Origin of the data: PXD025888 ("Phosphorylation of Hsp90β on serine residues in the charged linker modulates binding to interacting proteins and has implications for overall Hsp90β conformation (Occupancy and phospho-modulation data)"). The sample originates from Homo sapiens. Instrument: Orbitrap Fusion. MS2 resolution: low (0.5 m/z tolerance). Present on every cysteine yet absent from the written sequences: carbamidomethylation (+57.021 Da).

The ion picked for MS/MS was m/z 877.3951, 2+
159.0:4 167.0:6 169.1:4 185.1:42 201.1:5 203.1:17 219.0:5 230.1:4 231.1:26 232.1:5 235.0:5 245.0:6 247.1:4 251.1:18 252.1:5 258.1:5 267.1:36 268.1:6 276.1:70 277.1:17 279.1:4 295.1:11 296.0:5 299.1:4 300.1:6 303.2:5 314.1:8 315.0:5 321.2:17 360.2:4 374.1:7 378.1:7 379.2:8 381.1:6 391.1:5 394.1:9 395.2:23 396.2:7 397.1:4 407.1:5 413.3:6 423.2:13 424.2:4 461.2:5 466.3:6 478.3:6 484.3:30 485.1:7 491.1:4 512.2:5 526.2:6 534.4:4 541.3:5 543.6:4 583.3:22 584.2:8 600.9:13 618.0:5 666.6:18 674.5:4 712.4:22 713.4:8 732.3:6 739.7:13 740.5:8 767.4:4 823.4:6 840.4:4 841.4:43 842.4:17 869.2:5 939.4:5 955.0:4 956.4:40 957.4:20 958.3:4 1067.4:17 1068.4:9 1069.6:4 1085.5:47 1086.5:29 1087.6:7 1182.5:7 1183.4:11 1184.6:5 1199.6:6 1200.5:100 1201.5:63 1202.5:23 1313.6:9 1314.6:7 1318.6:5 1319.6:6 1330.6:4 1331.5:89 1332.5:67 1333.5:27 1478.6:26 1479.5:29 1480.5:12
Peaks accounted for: y1 = 185.1 | y2 = 321.2 | y3 = 484.3 | y4 = 583.3 | y5 = 712.4 | y6 = 841.4 | y7 = 956.4 | y8 = 1085.5 | y9 = 1200.5 | y9++ = 600.9 | y10 = 1331.5 | y10++ = 666.6 | y11 = 1478.6 | y11++ = 739.7 | b3 = 276.1 | b4 = 423.2 | y1-H2O = 167.0 | y2-H2O = 303.2 | y3-H2O = 466.3 | y6-H2O = 823.4 | y7-NH3 = 939.4 | y8-H2O = 1067.4 | y9-H2O = 1182.5 | y9-NH3 = 1183.4 | y10-H2O = 1313.6 | b3-H2O = 258.1 | a4 = 395.2 | a5 = 526.2 | b4 isotope = 424.2 | y3 isotope = 485.1 | y4 isotope = 584.2 | y5 isotope = 713.4 | y6 isotope = 842.4 | y7 isotope = 957.4 | y8 isotope = 1086.5 | y9-NH3 isotope = 1184.6 | y9 isotope = 1201.5 | y10 isotope = 1332.5 | y11 isotope = 1479.5
ID: GAFFMDEDEEVYK[Label:13C(6)15N(2)]R[Label:13C(6)15N(4)] (near certain)
Intensity explained: 67% | Cleavages seen: 11 of 13 | Protein: Microfibrillar-associated protein 1 (MFAP1, P55081) | Protein positions: 345-358 | Protein's organism: Homo sapiens | Measured neutral mass: 1752.776 Da